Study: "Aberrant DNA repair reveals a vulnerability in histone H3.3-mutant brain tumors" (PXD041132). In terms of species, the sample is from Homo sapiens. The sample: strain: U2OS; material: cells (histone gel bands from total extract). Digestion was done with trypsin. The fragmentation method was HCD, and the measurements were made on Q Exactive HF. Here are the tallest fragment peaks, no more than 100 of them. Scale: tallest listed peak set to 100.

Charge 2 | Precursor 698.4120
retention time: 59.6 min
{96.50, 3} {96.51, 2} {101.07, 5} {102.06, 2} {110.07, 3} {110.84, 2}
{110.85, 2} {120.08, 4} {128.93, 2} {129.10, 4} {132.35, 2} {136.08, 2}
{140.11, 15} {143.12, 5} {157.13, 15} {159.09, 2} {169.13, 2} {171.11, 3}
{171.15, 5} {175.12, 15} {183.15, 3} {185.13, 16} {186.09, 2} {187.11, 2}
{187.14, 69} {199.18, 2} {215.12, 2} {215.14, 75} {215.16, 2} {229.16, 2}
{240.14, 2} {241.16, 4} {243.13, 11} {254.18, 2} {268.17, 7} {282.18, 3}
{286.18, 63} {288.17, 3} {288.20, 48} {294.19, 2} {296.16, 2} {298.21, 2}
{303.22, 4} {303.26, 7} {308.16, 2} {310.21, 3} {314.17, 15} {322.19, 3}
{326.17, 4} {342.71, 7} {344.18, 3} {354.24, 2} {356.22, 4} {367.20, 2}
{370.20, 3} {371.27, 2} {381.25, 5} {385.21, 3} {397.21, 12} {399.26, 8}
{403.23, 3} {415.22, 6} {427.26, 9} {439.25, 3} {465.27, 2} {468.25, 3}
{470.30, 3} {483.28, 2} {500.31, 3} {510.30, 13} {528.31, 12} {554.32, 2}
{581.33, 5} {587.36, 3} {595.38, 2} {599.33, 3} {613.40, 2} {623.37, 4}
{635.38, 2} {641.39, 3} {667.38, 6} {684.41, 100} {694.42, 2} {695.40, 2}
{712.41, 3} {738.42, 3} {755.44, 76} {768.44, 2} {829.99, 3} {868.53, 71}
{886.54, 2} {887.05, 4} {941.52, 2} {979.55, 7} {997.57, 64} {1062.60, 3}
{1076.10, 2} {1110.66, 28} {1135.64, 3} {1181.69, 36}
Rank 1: TLALELAPK[Propionyl]DIR (0.90)
PTMs: propionylation on K9
Theoretical neutral mass: 1394.8133 Da
Backbone bonds with an ion: 9 of 11
From protein: Dehydrogenase/reductase SDR family member 2, mitochondrial (DHRS2, Q13268)
Protein's organism: Homo sapiens
Residues the ladder does not order: T1-L2, P8-K9
Labelled peaks: 102.06 Imm-E, 157.13 internal LA-CO, 175.12 y1, 185.13 internal LA, 187.14 a2, 215.14 b2, 243.13 internal LE, 254.18 internal PK[Propionyl]-CO, 268.17 b3-H2O, 282.18 internal PK[Propionyl], 286.18 b3, 288.20 y2, 296.16 internal ALE-H2O, 298.21 internal LAL, 314.17 internal ALE, 356.22 internal LEL, 371.27 a4, 381.25 b4-H2O, 397.21 internal PK[Propionyl]D, 399.26 b4, 403.23 y3, 427.26 internal LALE, 468.25 internal APK[Propionyl]D, 500.31 a5, 510.30 b5-H2O, 528.31 b5, 613.40 a6, 623.37 b6-H2O, 641.39 b6, 667.38 y5-NH3, 684.41 y5, 694.42 b7-H2O, 738.42 y6-NH3, 755.44 y6, 868.53 y7, 979.55 y8-H2O, 997.57 y8, 1110.66 y9, 1181.69 y10